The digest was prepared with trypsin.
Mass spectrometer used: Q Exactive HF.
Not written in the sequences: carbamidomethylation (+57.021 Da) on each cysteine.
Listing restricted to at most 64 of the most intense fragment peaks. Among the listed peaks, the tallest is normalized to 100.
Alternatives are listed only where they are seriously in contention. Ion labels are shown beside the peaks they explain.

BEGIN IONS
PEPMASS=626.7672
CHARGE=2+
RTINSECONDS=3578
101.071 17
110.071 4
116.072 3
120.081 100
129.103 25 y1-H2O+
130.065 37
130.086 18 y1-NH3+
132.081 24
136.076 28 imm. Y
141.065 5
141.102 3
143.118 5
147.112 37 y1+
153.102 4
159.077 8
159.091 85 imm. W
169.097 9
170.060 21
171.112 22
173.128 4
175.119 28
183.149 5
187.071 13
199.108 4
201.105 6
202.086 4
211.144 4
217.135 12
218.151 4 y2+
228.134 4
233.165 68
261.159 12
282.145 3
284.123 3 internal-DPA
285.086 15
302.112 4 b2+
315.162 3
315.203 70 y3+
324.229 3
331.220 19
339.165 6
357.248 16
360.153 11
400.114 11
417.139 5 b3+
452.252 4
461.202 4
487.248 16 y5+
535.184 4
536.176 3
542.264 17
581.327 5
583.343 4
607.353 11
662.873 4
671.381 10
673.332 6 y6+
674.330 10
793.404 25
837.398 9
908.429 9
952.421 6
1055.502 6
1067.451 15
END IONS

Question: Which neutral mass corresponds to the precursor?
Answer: The value is 1251.520 Da, the product of (m/z − 1.00728) and 2.

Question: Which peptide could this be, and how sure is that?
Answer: WDDYWGDPAK 99%